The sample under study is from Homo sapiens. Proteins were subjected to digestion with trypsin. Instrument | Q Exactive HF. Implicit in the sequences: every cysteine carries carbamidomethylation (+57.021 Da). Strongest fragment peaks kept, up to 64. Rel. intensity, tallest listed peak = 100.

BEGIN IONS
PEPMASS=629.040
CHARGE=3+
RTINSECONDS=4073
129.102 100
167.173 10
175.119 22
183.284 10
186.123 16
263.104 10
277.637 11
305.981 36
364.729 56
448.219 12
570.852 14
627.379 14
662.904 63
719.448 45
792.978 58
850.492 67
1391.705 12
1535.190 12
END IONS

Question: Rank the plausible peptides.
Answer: GKDFLALALLDGRVQLR, probability 99%

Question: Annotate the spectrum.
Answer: 850.492: y15^2, 662.904: y12^2, 792.978: y14^2, 364.729: y6^2, 719.448: y13^2, 175.119: y1, 186.123: b2, 627.379: y11^2, 570.852: y10^2, 448.219: b4, 263.104: internal DF

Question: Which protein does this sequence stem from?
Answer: Agrin (AGRN, O00468), residues 1417 to 1433.